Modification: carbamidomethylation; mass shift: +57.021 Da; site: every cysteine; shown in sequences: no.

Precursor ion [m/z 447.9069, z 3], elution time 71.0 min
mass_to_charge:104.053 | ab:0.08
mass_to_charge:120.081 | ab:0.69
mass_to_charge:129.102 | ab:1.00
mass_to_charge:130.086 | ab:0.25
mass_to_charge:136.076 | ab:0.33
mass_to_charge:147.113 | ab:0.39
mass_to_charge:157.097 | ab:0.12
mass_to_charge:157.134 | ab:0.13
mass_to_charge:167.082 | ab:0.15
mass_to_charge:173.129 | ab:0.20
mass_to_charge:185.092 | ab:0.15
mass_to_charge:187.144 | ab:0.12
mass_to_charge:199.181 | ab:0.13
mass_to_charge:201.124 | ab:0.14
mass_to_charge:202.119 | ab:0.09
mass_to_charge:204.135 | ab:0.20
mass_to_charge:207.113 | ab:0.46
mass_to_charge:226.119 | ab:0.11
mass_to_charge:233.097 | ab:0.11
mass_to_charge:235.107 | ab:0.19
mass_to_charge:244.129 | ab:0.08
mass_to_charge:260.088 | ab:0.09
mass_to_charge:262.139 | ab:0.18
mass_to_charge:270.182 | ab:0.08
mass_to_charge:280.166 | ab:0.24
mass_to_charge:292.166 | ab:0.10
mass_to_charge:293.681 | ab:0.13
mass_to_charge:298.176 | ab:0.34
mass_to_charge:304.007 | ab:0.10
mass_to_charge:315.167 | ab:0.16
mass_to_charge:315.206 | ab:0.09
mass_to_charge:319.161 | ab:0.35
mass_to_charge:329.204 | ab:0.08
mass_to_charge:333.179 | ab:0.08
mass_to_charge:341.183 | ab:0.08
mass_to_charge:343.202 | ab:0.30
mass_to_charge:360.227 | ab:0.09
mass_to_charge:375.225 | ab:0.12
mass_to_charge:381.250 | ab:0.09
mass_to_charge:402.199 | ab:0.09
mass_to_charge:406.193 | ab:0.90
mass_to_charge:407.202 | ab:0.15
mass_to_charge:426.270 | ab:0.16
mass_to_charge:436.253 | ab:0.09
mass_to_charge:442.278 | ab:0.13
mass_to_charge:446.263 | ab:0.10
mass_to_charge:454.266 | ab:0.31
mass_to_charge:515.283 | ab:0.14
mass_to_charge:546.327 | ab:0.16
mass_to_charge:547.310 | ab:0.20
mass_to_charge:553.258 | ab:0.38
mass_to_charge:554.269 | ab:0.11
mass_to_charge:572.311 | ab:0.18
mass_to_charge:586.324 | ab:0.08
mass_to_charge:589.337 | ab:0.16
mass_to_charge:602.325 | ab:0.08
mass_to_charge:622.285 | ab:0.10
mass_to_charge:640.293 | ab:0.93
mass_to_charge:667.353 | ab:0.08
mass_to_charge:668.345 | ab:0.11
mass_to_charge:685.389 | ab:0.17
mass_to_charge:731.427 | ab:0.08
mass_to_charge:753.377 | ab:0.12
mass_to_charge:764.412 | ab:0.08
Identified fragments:
m/z 129.102: y1-18
m/z 640.293: y6
m/z 406.193: y4
m/z 120.081: imm. F
m/z 207.113: internal SF-28
m/z 147.113: y1
m/z 553.258: y5
m/z 319.161: y3
m/z 298.176: internal PSL
m/z 136.076: imm. Y
m/z 343.202: b6-17^2+
m/z 130.086: y1-17
m/z 280.166: internal PSL-18
m/z 173.129: internal SL-28
m/z 235.107: internal SF
m/z 572.311: b5-17
m/z 262.139: y2
m/z 685.389: b6-17
m/z 426.270: internal KPSL
m/z 589.337: b5
m/z 167.082: internal PS-18
m/z 185.092: internal PS
m/z 201.124: internal SL
m/z 753.377: y7
m/z 157.097: internal PS-28
m/z 292.166: b2
m/z 622.285: y6-18
m/z 260.088: internal SGD
m/z 244.129: y2-18
What it could be: {"YKPSLLSFSGDK": "very high"}
Elemental formula: C62H96N14O19
Precursor error: +0.9 ppm
Explained intensity: 68%
Bonds covered: 8 of 11
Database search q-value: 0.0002
Taxon: Helicobacter cinaedi
Precursor neutral mass: 1340.699 Da

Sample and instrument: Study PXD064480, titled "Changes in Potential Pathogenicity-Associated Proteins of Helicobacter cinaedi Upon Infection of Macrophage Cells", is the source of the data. Derived from Helicobacter cinaedi CCUG 18818 = ATCC BAA-847. Digestion enzyme: trypsin. Instrument for these spectra: Q Exactive HF.